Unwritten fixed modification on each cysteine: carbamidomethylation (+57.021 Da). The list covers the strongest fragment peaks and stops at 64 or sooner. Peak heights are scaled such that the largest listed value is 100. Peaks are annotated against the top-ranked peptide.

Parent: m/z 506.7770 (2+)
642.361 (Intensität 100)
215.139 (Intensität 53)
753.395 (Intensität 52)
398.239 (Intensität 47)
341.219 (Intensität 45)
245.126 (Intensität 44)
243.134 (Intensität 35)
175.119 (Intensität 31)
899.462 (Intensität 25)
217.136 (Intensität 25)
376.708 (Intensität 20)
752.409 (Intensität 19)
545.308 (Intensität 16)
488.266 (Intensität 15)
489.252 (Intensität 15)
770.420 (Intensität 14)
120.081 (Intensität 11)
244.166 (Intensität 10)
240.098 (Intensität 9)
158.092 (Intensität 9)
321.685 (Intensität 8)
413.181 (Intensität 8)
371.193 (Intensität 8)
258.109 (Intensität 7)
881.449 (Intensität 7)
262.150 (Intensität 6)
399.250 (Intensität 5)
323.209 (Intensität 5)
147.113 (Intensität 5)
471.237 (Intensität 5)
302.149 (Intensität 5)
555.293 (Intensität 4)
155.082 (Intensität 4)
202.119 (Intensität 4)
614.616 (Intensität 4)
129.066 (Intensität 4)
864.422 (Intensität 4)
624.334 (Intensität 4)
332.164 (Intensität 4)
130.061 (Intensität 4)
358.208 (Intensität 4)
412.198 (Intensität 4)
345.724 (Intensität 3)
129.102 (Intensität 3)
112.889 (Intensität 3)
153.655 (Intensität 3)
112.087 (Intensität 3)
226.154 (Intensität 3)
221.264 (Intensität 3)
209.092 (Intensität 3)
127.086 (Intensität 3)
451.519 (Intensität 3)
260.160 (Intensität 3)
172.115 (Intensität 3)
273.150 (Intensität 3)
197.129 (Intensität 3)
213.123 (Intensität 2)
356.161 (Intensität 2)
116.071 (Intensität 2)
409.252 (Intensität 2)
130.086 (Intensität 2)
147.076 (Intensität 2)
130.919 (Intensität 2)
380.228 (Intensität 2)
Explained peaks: 120.081 imm F, 127.086 GP-CO internal, 129.102 y(1)-H2O, 130.086 y(1)-NH3, 147.113 y(1), 155.082 GP internal, 215.139 a(2), 226.154 y(2)-H2O, 240.098 EQ-H2O internal, 243.134 b(2), 244.166 y(2), 258.109 EQ internal, 302.149 PFG internal, 321.685 y(6)^2, 323.209 y(3)-H2O, 341.219 y(3), 371.193 b(3), 380.228 y(4)-H2O, 398.239 y(4), 545.308 y(5), 642.361 y(6), 753.395 y(7)-NH3, 770.420 y(7), 881.449 y(8)-H2O, 899.462 y(8)
First choice: IEQPFGPPK, probability 99%
PTMs: none
Theoretical neutral mass: 1011.5389 Da
Precursor error: +0.5 ppm
Intensity explained: 63%
Cleavages seen: 8 of 8
Protein match: Heat shock protein 60, mitochondrial (HSP60, P19882)
Position in protein: 61-69
Species: Saccharomyces cerevisiae
Observed mass: 1011.539 Da
Residues the ladder does not order: none

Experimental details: The sample analysed here came from Saccharomyces cerevisiae. Sample conditions: material: affinity-purified protein complexes from cell lysate; medium: YPD rich medium; time: grown to OD600 1.0; extract: anti-FLAG or IgG bead affinity purification, on-bead trypsin digest. Cleaved with trypsin. Mass spectrometer: Q Exactive HF. Fragmentation method: HCD.